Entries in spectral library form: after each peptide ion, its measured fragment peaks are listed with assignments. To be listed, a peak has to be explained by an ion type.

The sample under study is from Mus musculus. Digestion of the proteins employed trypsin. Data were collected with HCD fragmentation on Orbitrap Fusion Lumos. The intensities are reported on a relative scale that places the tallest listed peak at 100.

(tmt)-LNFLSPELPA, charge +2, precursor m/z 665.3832
120.081	2	immonium F
183.149	2	internal-LP-CO
185.092	4	internal-SP
187.108	100	y2
199.107	9	internal-PE-CO
201.123	2	internal-LS
211.144	2	internal-LP
227.102	23	internal-PE
230.170	19	tag ion
262.118	1	internal-NF
296.123	1	internal-SPE-H2O
300.191	3	y3
314.135	5	internal-SPE
315.259	8	a1
340.186	3	internal-PEL
343.254	15	b1
375.202	1	internal-NFL
429.302	3	a2
457.297	31	b2
576.370	26	a3
604.365	58	b3
689.454	13	a4
700.422	1	b4-NH3
717.449	53	b4
776.486	11	a5
786.470	21	b5-H2O
787.460	2	b5-NH3
804.481	56	b5
883.521	2	b6-H2O
901.534	3	b6
1002.581	23	a7
1012.565	1	b7-H2O
1013.550	2	b7-NH3
1030.576	42	b7
1115.667	4	a8
1143.658	3	b8
Certainty: 99%

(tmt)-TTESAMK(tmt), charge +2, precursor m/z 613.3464
230.170	100	tag ion
303.223	13	a1
331.217	27	b1
376.275	36	y1
432.265	11	b2
507.316	20	y2
533.314	7	a3
561.309	22	b3
578.353	8	y3
604.342	6	prec-H2O^2
648.340	25	b4
665.386	29	y4
691.383	8	a5
701.365	15	b5-H2O
719.375	22	b5
776.415	5	y5-H2O
794.428	10	y5
850.419	16	b6
895.474	24	y6
Certainty: 99%

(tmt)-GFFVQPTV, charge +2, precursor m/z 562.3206
120.081	6	immonium F
171.113	17	internal-PT-CO
181.097	3	internal-PT-H2O
199.107	17	internal-PT
201.123	7	y2-H2O
219.134	15	y2
226.118	2	internal-QP
230.170	31	tag ion
287.192	10	b1
298.176	3	y3-H2O
316.186	17	y3
406.265	11	a2
434.260	41	b2
553.333	25	a3
581.328	100	b3
652.402	21	a4
680.396	49	b4
780.461	10	a5
808.455	21	b5
Certainty: 98%

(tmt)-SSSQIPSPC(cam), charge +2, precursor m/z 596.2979
157.097	3	internal-PS-CO
167.082	4	internal-PS-H2O
179.049	22	y1
185.092	4	internal-PS
230.170	34	tag ion
276.101	100	y2
317.202	4	b1
363.133	5	y3
404.235	5	b2
460.186	4	y4
463.272	3	a3
473.254	4	b3-H2O
491.266	15	b3
591.330	26	a4
601.315	10	b4-H2O
619.325	88	b4
704.413	17	a5
732.408	37	b5
829.457	2	b6
888.498	6	a7
898.482	1	b7-H2O
916.494	7	b7
Certainty: 99%